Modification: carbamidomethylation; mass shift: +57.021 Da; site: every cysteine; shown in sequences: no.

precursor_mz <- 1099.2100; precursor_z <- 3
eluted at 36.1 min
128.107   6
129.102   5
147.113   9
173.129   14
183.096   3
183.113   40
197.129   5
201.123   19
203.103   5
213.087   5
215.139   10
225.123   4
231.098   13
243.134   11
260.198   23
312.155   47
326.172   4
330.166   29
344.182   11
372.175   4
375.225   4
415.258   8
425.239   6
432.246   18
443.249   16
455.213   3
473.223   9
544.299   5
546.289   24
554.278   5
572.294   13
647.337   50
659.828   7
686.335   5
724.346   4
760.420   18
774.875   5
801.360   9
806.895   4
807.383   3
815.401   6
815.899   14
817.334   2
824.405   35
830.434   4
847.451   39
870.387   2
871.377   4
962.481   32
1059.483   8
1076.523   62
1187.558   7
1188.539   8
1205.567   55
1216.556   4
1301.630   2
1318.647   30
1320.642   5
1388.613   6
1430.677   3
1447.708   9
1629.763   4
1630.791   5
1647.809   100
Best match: DN(deam)DITEKVSFLEKKVTELENDSLTNGDLK
Assignment confidence: 0.75
Lower-ranked matches: DNDITEKVSFLEKKVTELENDSLTNGDLK isolated at M+1 (prob. 0.15)
A deamidated peptide is hard to tell from a heavier isotope of the unmodified one.
Protein: Rab11 family-interacting protein 4 (RAB11FIP4, Q86YS3)
Protein positions: 337-365
Ion assignments for the first candidate: 129.102 y1-H2O+, 147.113 y1+, 173.129 internal VT-CO, 183.113 internal VT-H2O, 197.129 internal IT-H2O, 201.123 internal VT, 203.103 internal TE-CO, 213.087 internal TE-H2O, 215.139 internal IT, 225.123 internal LE-H2O, 231.098 internal TE, 243.134 internal LE, 260.198 y2+, 312.155 internal DIT-H2O, 326.172 internal ITE-H2O, 330.166 internal DIT, 344.182 internal ITE, 372.175 internal ELE, 375.225 y3+, 432.246 y4+, 443.249 internal VTEL, 473.223 internal TELE, 546.289 y5+, 647.337 y6+, 659.828 y12++, 724.346 y13++, 760.420 y7+, 774.875 y14++, 815.401 y15-H2O++, 815.899 y15-NH3++, 824.405 y15++, 830.434 y8-NH3+, 847.451 y8+, 962.481 y9+, 1076.523 y10+, 1187.558 y11-H2O+, 1188.539 y11-NH3+, 1205.567 y11+, 1301.630 y12-NH3+, 1318.647 y12+, 1430.677 y13-NH3+, 1630.791 y15-NH3+, 1647.809 y15+

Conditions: Sampled organism(s): Homo sapiens. Dissociation method: HCD.